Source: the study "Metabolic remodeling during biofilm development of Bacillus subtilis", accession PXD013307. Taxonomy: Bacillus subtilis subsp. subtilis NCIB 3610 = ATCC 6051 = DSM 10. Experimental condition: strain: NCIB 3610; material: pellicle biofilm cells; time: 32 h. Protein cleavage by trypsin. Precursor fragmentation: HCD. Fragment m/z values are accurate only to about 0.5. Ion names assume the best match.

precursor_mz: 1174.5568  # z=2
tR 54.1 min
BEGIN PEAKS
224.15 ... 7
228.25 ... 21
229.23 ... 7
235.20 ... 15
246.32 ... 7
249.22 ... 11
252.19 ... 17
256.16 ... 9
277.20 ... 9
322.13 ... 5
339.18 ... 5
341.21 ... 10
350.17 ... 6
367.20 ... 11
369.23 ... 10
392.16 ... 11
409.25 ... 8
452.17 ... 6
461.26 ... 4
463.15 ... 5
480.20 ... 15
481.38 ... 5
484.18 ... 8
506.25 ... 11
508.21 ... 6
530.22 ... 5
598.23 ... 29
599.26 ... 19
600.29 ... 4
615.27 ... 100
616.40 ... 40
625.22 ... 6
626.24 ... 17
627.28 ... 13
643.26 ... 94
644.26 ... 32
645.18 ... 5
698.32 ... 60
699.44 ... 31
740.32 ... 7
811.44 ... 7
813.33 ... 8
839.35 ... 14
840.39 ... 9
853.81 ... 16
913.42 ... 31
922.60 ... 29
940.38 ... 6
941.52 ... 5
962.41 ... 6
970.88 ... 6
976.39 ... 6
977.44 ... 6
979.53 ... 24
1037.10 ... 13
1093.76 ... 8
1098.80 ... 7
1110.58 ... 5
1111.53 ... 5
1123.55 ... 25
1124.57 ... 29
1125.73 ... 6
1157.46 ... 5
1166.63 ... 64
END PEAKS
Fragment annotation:
| m/z | ion |
|---|---|
| 409.25 | y3 +YAR |
| 480.20 | y4 +A |
| 627.28 | y5 +F |
| 698.32 | y6 +A |
| 813.33 | y7 +D |
| 976.39 | y8 +Y |
| 1123.55 | y9 +F |
| 277.20 | b2 +YL |
| 392.16 | b3 +D |
| 506.25 | b4 +N |
| 643.26 | b5 +H |
| 740.32 | b6 +P |
| 839.35 | b7 +V |
| 940.38 | b8 +T |
| 1110.58 | b10 +GI |
| 463.15 | y4-NH3 |
| 625.22 | b5-H2O |
| 626.24 | b5-NH3 |
| 979.53 | b9-H2O |
| 249.22 | a2 |
| 615.27 | a5 |
| 811.44 | a7 |
| 481.38 | y4+i |
| 644.26 | b5+i |
| 699.44 | y6+i |
| 840.39 | b7+i |
Sequence: YLDNHPVTGIDFYDAFAYAR
Chance of being right: 0.99
Modified residues: none
Elemental formula: C110H150N26O32
Theoretical neutral mass: 2347.0909 Da
Precursor mass error: +3.4 ppm
Share of listed intensity explained: 52%
From protein: Uncharacterized protein YfmG (yfmG, O34722)
Residues: 290-309
Residues the ladder does not order: Y1-L2, G9-I10, Y18-R20